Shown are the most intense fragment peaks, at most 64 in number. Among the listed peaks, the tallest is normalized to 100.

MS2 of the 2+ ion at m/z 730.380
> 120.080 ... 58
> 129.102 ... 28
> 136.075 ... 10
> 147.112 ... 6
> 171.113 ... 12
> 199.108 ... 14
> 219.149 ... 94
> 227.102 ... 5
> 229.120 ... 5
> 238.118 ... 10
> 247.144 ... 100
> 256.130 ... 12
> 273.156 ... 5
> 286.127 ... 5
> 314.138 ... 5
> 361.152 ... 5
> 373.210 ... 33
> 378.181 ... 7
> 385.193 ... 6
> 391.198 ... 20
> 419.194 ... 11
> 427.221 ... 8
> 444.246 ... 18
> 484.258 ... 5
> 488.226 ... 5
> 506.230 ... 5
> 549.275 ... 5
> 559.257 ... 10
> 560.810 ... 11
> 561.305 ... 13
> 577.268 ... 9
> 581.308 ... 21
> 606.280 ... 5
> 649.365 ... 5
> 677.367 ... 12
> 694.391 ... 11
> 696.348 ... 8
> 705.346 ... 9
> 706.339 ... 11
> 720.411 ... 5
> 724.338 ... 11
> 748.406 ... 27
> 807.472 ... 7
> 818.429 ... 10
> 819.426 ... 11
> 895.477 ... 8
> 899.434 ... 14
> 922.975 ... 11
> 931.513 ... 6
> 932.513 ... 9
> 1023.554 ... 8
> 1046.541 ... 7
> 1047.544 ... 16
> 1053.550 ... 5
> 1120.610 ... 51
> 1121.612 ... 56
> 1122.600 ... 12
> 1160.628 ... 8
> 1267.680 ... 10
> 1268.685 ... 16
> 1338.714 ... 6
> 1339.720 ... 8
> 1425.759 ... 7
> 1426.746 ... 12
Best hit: AGATLDILVENMGR [strong, 90%]
Chemical formula: C61H106N18O21S; Calculated monoisotopic mass: 1458.7501 Da; Cleavages seen: 4 of 13; Observed mass: 1458.745 Da; Stretches of unproven order: A1-L5, V9-R14
What each peak is: 705.346: y6, 818.429: y7, 819.426: y7 13C, 931.513: y8, 1046.541: y9
Likely interfering peptide: VFVPTGYSAFPSEILHAPEK, charge 3, m/z 730.38; its peaks: 147.112: y1, 247.144: b2, 373.210: y3, 444.246: y4, 581.308: y5, 694.391: y6, 807.472: y7, 1023.554: y9, 1338.714: y12

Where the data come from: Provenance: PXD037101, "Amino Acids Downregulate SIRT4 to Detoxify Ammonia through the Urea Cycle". Sample origin: Mus musculus. Sample conditions: material: liver; extract: carbamyl-lysine peptide immunoenrichment. Digestion of the proteins employed trypsin. How were the spectra acquired? On Orbitrap Fusion Lumos, using HCD.